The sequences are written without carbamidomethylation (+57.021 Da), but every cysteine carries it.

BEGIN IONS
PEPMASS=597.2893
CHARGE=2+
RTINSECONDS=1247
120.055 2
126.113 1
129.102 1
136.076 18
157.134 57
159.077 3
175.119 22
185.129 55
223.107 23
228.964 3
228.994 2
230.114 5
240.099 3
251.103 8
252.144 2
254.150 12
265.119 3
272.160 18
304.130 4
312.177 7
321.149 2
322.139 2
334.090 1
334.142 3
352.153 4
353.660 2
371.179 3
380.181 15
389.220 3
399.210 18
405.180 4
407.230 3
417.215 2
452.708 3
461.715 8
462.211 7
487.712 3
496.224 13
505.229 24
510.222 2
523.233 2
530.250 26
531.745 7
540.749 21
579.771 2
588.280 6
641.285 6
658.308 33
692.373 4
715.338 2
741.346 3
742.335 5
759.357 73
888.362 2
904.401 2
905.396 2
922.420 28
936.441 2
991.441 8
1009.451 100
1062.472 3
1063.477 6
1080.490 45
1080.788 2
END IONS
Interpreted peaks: {"y1 +R": 175.119, "y2 +H": 312.177, "y3 +S": 399.210, "y4 +M": 530.250, "y5 +Q": 658.308, "y6 +T": 759.357, "y6++": 380.181, "y7 +Y": 922.420, "y7++": 461.715, "y8 +S": 1009.451, "y8++": 505.229, "y9 +A": 1080.490, "y9++": 540.749, "b2 +IA": 185.129, "b3 +S": 272.160, "y5-NH3": 641.285, "y5-NH3++": 321.149, "y6-H2O": 741.346, "y6-NH3": 742.335, "y6-H2O++": 371.179, "y7-H2O": 904.401, "y7-NH3": 905.396, "y7-H2O++": 452.708, "y8-H2O": 991.441, "y8-H2O++": 496.224, "y9-H2O": 1062.472, "y9-H2O++": 531.745, "b3-H2O": 254.150, "b4-H2O": 417.215, "a2": 157.134, "prec-H2O++": 588.280, "AS internal": 159.077, "SY-CO internal": 223.107, "TQ internal": 230.114, "SY internal": 251.103, "YT internal": 265.119, "ASY-H2O internal": 304.130, "ASY internal": 322.139, "SYT-H2O internal": 334.142, "SYT internal": 352.153, "imm Y": 136.076}
Candidate sequences:
1. IASYTQMSHR, probability 0.99
Modifications: none; Elemental formula: C50H80N16O16S; Monoisotopic mass: 1192.5659 Da; Precursor error: -1.5 ppm; Share of listed intensity explained: 92%; Backbone bonds with an ion: 9 of 9; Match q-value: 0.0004; Order not fixed by the main ion series: none

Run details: Conditions of this sample: organism: Metallosphaera javensis; material: whole cells; treatment: none (host monoculture). Cleaved with trypsin. The measurements used Orbitrap Exploris 480 as the mass spectrometer and HCD for fragmentation.